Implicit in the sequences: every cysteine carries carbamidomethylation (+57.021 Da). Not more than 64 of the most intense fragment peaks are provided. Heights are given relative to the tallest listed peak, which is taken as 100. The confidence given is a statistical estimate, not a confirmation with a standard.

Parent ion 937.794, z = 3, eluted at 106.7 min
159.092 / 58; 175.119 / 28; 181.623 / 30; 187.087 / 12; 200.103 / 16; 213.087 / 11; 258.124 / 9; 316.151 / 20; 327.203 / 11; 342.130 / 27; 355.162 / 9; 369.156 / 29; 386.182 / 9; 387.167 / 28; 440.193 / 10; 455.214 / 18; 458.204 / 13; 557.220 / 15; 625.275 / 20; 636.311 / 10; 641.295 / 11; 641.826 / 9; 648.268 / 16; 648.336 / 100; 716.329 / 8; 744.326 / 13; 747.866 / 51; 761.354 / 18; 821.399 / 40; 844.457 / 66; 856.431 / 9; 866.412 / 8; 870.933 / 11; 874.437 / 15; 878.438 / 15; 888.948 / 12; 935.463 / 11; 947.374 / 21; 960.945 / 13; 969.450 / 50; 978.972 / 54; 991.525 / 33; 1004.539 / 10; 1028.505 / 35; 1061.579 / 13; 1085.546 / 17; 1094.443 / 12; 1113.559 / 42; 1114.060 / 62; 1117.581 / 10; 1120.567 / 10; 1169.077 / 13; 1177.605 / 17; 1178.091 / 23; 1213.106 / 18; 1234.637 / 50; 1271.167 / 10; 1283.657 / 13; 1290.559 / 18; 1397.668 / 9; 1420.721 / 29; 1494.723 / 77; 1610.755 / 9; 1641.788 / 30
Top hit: EAWAQGLVSEVFPDSTFEKEVWTR
Probability: 0.99
Lower-ranked matches: none
Formula: C129H187N31O40
Monoisotopic mass: 2810.3552 Da
Residues whose order the peaks leave open: E1-W3, G6-L7, S15-T23
Matched peaks:
159.092 / 58 = imm. W; 175.119 / 28 = y1; 181.623 / 30 = ?; 187.087 / 12 = ?; 200.103 / 16 = internal AQ; 213.087 / 11 = ?; 258.124 / 9 = internal AW; 316.151 / 20 = internal VSE; 327.203 / 11 = ?; 342.130 / 27 = ?; 355.162 / 9 = ?; 369.156 / 29 = b3-H2O; 386.182 / 9 = internal WAQ; 387.167 / 28 = b3; 440.193 / 10 = b4-H2O; 455.214 / 18 = ?; 458.204 / 13 = b4; 557.220 / 15 = ?; 625.275 / 20 = b6-H2O; 636.311 / 10 = ?; 641.295 / 11 = ?; 641.826 / 9 = y10++; 648.268 / 16 = ?; 648.336 / 100 = ?; 716.329 / 8 = ?; 744.326 / 13 = ?; 747.866 / 51 = y12++; 761.354 / 18 = ?; 821.399 / 40 = y13++; 844.457 / 66 = ?; 856.431 / 9 = ?; 866.412 / 8 = ?; 870.933 / 11 = y14++; 874.437 / 15 = ?; 878.438 / 15 = ?; 888.948 / 12 = ?; 935.463 / 11 = y15++; 947.374 / 21 = ?; 960.945 / 13 = ?; 969.450 / 50 = ?; 978.972 / 54 = y16++; 991.525 / 33 = ?; 1004.539 / 10 = ?; 1028.505 / 35 = y17++; 1061.579 / 13 = ?; 1085.546 / 17 = ?; 1094.443 / 12 = ?; 1113.559 / 42 = y19++; 1114.060 / 62 = y19++ isotope; 1117.581 / 10 = ?; 1120.567 / 10 = ?; 1169.077 / 13 = y20-NH3++; 1177.605 / 17 = ?; 1178.091 / 23 = ?; 1213.106 / 18 = y21++; 1234.637 / 50 = ?; 1271.167 / 10 = ?; 1283.657 / 13 = ?; 1290.559 / 18 = ?; 1397.668 / 9 = y11; 1420.721 / 29 = ?; 1494.723 / 77 = y12; 1610.755 / 9 = ?; 1641.788 / 30 = y13
Likely also present: DPELWGSVLLESNPYR, charge 2, m/z 937.97; its peaks: 213.087 [b2]; 342.130 [b3]; 455.214 [b4]; 636.311 [y5]; 641.295 [b5]; 878.438 [y7]; 991.525 [y8]; 1234.637 [y11]; 1420.721 [y12]

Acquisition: The sample under study is from Cricetulus griseus. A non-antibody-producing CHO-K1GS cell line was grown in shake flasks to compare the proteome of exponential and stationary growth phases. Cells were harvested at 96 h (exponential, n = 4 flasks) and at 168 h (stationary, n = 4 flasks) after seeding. Conditions of this sample: strain: CHO-K1GS (non-antibody producing); material: cell pellet; medium: CD FortiCHO with 4 mM L-glutamine; treatment: cycloheximide before harvest; dose: 100 µg/ml for 5 min; time: 96 h (exponential phase). The protein sample was treated with trypsin for digestion. Peptides were fragmented with HCD and the spectra were recorded on Orbitrap Eclipse.